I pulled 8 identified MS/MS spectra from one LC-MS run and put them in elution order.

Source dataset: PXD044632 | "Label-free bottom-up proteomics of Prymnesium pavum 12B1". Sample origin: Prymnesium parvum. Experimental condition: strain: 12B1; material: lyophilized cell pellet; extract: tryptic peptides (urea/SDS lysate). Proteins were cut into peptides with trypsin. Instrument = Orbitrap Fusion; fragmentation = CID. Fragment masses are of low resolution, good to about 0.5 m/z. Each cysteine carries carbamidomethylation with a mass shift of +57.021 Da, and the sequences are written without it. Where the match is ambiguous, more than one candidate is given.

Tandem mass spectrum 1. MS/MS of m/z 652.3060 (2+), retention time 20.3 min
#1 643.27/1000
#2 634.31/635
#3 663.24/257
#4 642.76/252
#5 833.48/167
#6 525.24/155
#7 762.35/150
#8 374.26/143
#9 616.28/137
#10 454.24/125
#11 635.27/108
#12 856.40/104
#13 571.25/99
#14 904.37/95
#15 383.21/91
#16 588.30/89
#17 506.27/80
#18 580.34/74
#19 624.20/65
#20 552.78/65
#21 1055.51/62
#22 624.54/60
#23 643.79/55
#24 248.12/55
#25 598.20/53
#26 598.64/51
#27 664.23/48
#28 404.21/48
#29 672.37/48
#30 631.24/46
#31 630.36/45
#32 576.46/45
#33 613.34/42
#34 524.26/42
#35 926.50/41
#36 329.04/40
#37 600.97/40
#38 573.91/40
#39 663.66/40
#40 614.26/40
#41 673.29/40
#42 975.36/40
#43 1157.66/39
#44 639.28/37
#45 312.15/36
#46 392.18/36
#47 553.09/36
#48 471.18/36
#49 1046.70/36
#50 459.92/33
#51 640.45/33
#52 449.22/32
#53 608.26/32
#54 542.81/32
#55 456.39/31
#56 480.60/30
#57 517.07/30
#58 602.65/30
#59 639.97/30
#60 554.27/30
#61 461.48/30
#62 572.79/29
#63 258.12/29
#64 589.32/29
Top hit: QEAAAAVSDGGAEK
Match confidence: firm
Next best: nothing close
Modified residues: none | Formula: C52H86N16O23 | Calculated monoisotopic mass: 1302.6052 Da | Protein: Uncharacterized protein (AB1Y20_008643, A0AB34ITU3) | Location: 324-337 | Measured neutral mass: 1302.597 Da
Marked peaks:
404.21,y(4)+
663.24,y(7)+
762.35,y(8)+
833.48,y(9)+
904.37,y(10)+
975.36,y(11)+
588.30,y(13)++
471.18,b(5)+
312.15,b(3)-NH3+
383.21,b(4)-NH3+
454.24,b(5)-NH3+
524.26,b(6)-H2O+
525.24,b(6)-NH3+
624.20,b(7)-NH3+
613.34,a(7)+
643.27,precursor-H2O++

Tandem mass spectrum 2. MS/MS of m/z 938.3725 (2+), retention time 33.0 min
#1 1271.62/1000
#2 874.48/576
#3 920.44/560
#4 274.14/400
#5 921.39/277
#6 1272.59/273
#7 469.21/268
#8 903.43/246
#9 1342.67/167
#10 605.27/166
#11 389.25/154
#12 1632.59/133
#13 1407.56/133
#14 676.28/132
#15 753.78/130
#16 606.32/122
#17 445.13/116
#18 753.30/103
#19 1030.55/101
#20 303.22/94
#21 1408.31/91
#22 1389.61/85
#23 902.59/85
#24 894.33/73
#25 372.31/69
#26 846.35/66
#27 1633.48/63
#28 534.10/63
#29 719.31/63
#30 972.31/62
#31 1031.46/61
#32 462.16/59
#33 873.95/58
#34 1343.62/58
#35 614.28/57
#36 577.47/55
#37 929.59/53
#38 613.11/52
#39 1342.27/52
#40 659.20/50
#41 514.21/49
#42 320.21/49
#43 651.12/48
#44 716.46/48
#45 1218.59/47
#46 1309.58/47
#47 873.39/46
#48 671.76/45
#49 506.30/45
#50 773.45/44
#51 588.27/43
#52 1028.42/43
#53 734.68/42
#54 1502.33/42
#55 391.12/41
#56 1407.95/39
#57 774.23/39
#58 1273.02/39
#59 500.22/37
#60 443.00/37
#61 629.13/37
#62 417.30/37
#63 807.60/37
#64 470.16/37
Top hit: ACAACAPSDDEDGSPGAPK
Match confidence: firm
Next best: nothing close
Modified residues: only the fixed ones | Formula: C73H114N22O32S2 | Calculated monoisotopic mass: 1874.7411 Da | Protein: Cytochrome b5 heme-binding domain-containing protein (AB1Y20_018348, A0AB34JQI5) | Location: 242-260 | Measured neutral mass: 1874.730 Da
Marked peaks:
372.31,y(4)+
469.21,y(5)+
1271.62,y(13)+
1342.67,y(14)+
671.76,y(14)++
303.22,b(3)+
534.10,b(5)+
605.27,b(6)+
1407.56,b(14)+
1632.59,b(17)+
1389.61,b(14)-H2O+
506.30,a(5)+
929.59,precursor-H2O++
470.16,y(5)+ isotope
1272.59,y(13)+ isotope
1343.62,y(14)+ isotope
1633.48,b(17)+ isotope

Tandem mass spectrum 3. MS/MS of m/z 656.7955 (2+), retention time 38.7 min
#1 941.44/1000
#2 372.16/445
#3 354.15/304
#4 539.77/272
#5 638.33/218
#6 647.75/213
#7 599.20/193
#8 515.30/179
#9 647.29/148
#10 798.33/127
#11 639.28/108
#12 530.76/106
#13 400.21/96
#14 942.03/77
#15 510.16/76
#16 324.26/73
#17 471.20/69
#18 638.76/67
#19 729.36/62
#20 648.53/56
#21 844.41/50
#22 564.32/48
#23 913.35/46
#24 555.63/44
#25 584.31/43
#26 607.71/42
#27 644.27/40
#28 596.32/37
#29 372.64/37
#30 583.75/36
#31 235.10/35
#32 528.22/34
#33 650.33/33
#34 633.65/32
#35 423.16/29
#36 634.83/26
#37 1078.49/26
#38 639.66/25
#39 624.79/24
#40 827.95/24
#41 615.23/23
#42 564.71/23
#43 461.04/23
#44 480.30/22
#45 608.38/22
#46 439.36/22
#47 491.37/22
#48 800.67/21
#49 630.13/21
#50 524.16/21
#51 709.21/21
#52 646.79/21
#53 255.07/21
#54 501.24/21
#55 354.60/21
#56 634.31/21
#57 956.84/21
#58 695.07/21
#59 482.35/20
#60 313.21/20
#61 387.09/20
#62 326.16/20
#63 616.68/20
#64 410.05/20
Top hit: SFHPDVDDRQP
Match confidence: firm
Next best: nothing close
Modified residues: none | Formula: C56H81N17O20 | Calculated monoisotopic mass: 1311.5844 Da | Protein: Mitogen-activated protein kinase (AB1Y20_007228, A0AB34IWJ5) | Location: 371-381 | Measured neutral mass: 1311.576 Da
Marked peaks:
400.21,y(3)+
515.30,y(4)+
729.36,y(6)+
844.41,y(7)+
941.44,y(8)+
471.20,y(8)++
1078.49,y(9)+
539.77,y(9)++
235.10,b(2)+
372.16,b(3)+
584.31,b(5)+
798.33,b(7)+
913.35,b(8)+
599.20,b(10)++
530.76,y(9)-H2O++
354.15,b(3)-H2O+
647.75,precursor-H2O++

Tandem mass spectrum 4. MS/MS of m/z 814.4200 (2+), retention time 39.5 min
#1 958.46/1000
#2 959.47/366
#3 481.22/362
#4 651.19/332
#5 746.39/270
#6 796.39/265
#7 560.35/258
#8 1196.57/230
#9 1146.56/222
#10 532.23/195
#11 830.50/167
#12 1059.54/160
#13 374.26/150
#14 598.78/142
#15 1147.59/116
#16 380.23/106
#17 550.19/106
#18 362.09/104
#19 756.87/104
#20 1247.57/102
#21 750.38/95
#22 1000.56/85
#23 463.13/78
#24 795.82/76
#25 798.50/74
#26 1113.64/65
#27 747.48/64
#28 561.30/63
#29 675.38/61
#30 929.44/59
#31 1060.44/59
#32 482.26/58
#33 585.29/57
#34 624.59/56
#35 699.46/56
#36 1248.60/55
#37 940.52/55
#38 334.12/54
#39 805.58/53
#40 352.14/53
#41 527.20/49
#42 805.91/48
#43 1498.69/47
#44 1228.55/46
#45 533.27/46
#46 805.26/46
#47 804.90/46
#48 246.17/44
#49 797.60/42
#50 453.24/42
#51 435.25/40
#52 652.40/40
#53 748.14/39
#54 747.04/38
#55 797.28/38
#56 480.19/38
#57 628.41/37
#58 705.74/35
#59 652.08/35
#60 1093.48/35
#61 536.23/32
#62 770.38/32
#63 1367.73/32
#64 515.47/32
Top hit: DGVKDIAVGNNGQVNK
Match confidence: good
Next best: nothing close
Modified residues: none | Formula: C67H114N22O25 | Calculated monoisotopic mass: 1626.8325 Da | Protein: VCBS repeat-containing protein (AB1Y20_021665, A0AB34JKC1) | Location: 909-924 | Measured neutral mass: 1626.825 Da
Marked peaks:
830.50,y(8)+
929.44,y(9)+
1000.56,y(10)+
1113.64,y(11)+
1228.55,y(12)+
756.87,y(15)++
515.47,b(5)+
628.41,b(6)+
699.46,b(7)+
798.50,b(8)+
1367.73,b(14)+
805.58,precursor-H2O++

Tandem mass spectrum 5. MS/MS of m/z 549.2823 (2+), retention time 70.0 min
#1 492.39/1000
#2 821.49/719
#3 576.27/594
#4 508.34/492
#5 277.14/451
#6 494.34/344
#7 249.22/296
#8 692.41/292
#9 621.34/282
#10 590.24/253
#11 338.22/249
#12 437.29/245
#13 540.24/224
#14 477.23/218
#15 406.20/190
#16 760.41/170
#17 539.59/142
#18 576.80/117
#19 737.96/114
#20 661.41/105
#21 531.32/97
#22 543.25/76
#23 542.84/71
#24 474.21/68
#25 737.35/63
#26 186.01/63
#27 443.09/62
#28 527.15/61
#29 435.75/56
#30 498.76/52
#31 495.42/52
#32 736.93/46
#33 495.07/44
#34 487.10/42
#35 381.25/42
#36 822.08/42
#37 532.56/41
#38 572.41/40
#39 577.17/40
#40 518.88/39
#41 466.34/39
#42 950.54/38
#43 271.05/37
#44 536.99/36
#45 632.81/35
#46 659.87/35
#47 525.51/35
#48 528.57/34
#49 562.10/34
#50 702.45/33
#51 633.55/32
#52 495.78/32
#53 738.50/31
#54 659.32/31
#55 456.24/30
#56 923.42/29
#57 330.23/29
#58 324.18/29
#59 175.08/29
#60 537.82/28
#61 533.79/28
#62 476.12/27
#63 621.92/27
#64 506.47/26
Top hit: FEEALAVYR
Match confidence: firm
Next best: nothing close
Modified residues: none | Formula: C51H76N12O15 | Calculated monoisotopic mass: 1096.5553 Da | Protein: Uncharacterized protein (AB1Y20_019889, A0AB34JS46) | Location: 244-252 | Measured neutral mass: 1096.550 Da
Marked peaks:
175.08,y(1)+
338.22,y(2)+
437.29,y(3)+
508.34,y(4)+
621.34,y(5)+
692.41,y(6)+
821.49,y(7)+
950.54,y(8)+
277.14,b(2)+
406.20,b(3)+
477.23,b(4)+
590.24,b(5)+
661.41,b(6)+
760.41,b(7)+
923.42,b(8)+
249.22,a(2)+
540.24,precursor-H2O++

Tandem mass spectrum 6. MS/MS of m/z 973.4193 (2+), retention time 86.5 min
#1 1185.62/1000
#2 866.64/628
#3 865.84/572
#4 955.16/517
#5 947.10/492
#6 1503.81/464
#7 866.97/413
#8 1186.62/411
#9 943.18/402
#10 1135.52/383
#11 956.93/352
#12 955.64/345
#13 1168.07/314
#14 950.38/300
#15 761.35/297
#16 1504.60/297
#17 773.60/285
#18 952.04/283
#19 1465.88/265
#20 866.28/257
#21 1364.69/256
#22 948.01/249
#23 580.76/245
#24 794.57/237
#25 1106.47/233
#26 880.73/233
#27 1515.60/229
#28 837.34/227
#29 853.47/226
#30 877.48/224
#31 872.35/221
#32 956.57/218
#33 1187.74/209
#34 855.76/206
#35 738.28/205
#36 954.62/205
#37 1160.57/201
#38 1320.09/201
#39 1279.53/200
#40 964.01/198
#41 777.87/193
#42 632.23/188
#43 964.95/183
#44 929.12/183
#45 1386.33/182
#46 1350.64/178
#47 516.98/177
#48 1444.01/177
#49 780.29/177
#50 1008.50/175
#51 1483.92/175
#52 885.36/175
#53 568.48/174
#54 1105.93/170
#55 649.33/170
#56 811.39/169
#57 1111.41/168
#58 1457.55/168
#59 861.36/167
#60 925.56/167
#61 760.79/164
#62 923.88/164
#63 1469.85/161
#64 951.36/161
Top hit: MAFMDSQNADQFEAAAAK
Match confidence: good
Next best: nothing close
Modified residues: none | Formula: C82H124N22O29S2 | Calculated monoisotopic mass: 1944.8346 Da | Protein: Uncharacterized protein (AB1Y20_011194, A0AB34INW5) | Location: 1921-1938 | Measured neutral mass: 1944.824 Da
Marked peaks:
950.38,y(9)+
1135.52,y(11)+
568.48,y(11)++
1350.64,y(13)+
1465.88,y(14)+
872.35,y(16)++
811.39,b(7)+
925.56,b(8)+
1111.41,b(10)+
1386.33,b(12)+
1515.60,b(13)+
951.36,y(9)+ isotope

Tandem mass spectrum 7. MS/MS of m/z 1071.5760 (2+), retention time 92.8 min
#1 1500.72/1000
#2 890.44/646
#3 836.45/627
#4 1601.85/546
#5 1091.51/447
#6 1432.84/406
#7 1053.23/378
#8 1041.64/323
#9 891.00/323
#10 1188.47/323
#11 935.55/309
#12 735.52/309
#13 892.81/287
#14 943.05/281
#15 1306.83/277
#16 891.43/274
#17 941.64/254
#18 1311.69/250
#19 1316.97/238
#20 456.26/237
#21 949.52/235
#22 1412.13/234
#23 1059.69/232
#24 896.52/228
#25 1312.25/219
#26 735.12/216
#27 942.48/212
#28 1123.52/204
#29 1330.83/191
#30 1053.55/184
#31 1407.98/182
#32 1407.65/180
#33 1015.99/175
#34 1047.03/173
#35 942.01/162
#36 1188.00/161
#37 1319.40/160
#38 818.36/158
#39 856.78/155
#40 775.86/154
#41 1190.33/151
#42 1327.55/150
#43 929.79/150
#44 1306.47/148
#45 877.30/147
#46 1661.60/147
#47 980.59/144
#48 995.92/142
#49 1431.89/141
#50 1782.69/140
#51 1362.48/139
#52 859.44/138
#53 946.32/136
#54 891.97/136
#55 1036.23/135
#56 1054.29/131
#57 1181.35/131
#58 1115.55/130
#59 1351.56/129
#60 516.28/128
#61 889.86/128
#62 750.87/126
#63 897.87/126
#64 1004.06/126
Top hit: LLSAGVTPAQIGVVTPYDGQR
Match confidence: good
Next best: nothing close
Modified residues: none | Formula: C95H156N26O30 | Calculated monoisotopic mass: 2141.1481 Da | Protein: Upf1 domain-containing protein (AB1Y20_004783, A0AB34J050) | Location: 766-786 | Measured neutral mass: 2141.137 Da
Marked peaks:
735.52,y(6)+
836.45,y(7)+
935.55,y(8)+
1091.51,y(10)+
1500.72,y(14)+
750.87,y(14)++
1601.85,y(15)+
1306.83,b(14)+
1407.98,b(15)+
818.36,y(7)-H2O+

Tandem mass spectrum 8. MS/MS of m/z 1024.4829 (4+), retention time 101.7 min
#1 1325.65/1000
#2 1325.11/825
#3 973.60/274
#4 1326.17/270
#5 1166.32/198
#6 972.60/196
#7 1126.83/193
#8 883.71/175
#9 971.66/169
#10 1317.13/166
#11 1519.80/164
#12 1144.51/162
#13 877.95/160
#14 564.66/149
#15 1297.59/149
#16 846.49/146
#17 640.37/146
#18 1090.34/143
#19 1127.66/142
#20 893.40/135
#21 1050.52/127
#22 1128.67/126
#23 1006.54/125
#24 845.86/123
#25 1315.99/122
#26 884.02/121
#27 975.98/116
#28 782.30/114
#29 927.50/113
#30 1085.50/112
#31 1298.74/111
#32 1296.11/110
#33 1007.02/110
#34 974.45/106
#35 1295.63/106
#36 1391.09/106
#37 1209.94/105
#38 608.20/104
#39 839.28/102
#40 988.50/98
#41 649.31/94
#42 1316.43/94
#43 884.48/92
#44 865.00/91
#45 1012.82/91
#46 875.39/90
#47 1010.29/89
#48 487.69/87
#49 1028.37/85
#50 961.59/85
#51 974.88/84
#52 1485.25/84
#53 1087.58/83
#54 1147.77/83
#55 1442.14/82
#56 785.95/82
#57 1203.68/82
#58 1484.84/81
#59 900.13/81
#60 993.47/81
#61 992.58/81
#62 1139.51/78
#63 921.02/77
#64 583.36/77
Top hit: IGANLMAQTAGVSTMPWNGDGMTATLDKDGNVPQKDFDK
Match confidence: good
Next best: nothing close
Modified residues: none | Formula: C174H276N48O60S3 | Calculated monoisotopic mass: 4093.9184 Da | Protein: Acetyl-CoA carboxylase (AB1Y20_014521, A0AB34IBJ9) | Location: 216-254 | Measured neutral mass: 4093.902 Da
Marked peaks:
1147.77,y(10)+
1126.83,y(21)++
1325.11,y(24)++
884.02,y(24)+++
1484.84,y(27)++
1166.32,y(33)+++
1209.94,y(34)+++
971.66,b(10)+
1295.63,b(26)++
583.36,b(6)-NH3+
1391.09,y(25)++ or y(12)+